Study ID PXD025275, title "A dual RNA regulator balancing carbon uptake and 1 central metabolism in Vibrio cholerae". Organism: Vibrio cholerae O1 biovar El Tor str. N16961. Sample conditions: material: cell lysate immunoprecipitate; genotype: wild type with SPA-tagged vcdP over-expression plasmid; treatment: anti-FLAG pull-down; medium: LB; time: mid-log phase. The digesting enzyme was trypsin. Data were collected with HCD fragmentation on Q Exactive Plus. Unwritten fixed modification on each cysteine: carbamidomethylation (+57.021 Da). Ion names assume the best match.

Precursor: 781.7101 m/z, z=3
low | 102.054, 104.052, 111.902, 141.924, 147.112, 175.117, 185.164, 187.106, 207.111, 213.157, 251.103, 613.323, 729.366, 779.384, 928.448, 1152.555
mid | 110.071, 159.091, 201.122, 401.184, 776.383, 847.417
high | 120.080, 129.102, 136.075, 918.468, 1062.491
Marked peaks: 147.112 [y1 +K], 779.384 [y7], 1062.491 [y10 +PDA], 613.323 [b5], 776.383 [b6 +Y], 847.417 [b7 +A], 918.468 [b8 +A], 1152.555 [b10 +YA], 129.102 [y1-H2O], 201.122 [y2-NH3], 102.054 [imm(E)], 120.080 [imm(F)], 136.075 [imm(Y)]
Best hit: RLDEVYAAYAEPDADFDALAK
Estimated probability: 0.90
Chemical formula: C105H155N25O36
Calculated monoisotopic mass: 2342.1067 Da
Intensity explained: 73%
Bond coverage: 8 of 20
Order taken from the database: R1-V5, Y9-A10, P12-A14, D15-A20